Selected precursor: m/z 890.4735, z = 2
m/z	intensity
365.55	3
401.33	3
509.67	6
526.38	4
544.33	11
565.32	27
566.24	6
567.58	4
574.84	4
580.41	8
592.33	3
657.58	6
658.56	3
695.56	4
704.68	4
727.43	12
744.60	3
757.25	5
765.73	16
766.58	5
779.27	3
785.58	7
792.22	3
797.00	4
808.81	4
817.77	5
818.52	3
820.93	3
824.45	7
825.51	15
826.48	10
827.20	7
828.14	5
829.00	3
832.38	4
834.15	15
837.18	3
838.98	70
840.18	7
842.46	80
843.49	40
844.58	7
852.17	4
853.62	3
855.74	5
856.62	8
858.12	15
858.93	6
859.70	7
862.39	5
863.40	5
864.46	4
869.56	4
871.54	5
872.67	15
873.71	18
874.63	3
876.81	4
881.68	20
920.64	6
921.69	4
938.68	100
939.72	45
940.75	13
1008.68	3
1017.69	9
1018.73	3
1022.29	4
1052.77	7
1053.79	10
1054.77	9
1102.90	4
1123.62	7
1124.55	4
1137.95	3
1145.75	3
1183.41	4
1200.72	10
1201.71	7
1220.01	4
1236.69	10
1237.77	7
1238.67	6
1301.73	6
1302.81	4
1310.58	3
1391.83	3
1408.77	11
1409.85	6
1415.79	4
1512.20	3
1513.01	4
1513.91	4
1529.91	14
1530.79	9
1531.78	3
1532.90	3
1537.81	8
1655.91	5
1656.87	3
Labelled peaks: 544.33 [y5], 657.58 [y6 +I], 938.68 [y9 +PAL], 1053.79 [y10 +D], 1200.72 [y11 +F], 1301.73 [y12 +T], 1415.79 [y13 +N], 1529.91 [y14 +N], 765.73 [y14²⁺], 834.15 [y15²⁺ +H], 580.41 [b5], 727.43 [b6 +F], 842.46 [b7 +D], 1123.62 [b10 +PAL], 1236.69 [b11 +I], 1408.77 [b13 +GD], 526.38 [y5-H2O], 920.64 [y9-H2O], 824.45 [b7-H2O], 825.51 [b7-NH3], 1391.83 [b13-NH3], 881.68 [precursor-H2O²⁺], 658.56 [y6 isotope], 826.48 [b7-NH3 isotope], 843.49 [b7 isotope], 939.72 [y9 isotope], 1054.77 [y10 isotope], 1124.55 [b10 isotope], 1201.71 [y11 isotope], 1237.77 [b11 isotope], 1302.81 [y12 isotope], 1409.85 [b13 isotope], 1530.79 [y14 isotope]
ID: IHNNTFDPALIGDKPK (confidence 0.99)
Elemental formula: C80H126N22O24; Mass error: +0.5 ppm; Intensity explained: 55%; Protein match: MAP kinase-activating death domain protein (Madd, Q80U28); Protein positions: 565-580; Protein's organism: Mus musculus; Measured neutral mass: 1778.932 Da; Order not fixed by the main ion series: P8-L10, G12-D13, K14-K16

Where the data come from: The biological source of the sample is Mus musculus. Sample details: run type: fraction series; material: brain; extract: whole proteome, in-gel tryptic digest; fraction: 3. The digest was prepared with trypsin. The fragmentation method was CID, and the measurements were made on LTQ Orbitrap. Fragment masses are of low resolution, good to about 0.5 m/z.